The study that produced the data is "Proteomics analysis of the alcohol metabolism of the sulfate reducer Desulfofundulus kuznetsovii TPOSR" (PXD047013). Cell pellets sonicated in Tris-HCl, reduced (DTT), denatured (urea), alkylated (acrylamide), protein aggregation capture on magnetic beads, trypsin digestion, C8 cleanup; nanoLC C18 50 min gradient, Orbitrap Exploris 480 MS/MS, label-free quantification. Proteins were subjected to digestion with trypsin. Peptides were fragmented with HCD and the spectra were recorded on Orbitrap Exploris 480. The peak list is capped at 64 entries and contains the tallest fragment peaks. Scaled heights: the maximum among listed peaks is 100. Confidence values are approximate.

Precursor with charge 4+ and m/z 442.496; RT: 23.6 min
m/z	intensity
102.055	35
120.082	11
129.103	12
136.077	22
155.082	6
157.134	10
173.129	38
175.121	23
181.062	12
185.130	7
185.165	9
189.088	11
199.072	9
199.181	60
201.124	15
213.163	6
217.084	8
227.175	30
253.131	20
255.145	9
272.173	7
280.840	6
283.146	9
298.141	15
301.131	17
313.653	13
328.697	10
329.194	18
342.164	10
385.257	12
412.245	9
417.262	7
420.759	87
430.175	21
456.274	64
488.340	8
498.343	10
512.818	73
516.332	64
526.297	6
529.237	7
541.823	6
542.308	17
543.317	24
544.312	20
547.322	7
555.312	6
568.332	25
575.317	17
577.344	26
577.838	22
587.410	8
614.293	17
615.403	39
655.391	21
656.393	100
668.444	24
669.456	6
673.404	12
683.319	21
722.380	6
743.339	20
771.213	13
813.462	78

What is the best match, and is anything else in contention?
YHELAELAPRDVVVR
Match probability: 0.99
Runners-up: nothing close

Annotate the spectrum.
* 102.055 = imm. E
* 136.077 = imm. Y
* 175.121 = y1
* 280.840 = y7^3
* 301.131 = b2
* 412.245 = y7-NH3^2
* 420.759 = y7^2
* 430.175 = b3
* 456.274 = y8^2
* 512.818 = y9^2
* 568.332 = y10-H2O^2
* 577.344 = y10^2
* 614.293 = b5
* 743.339 = b6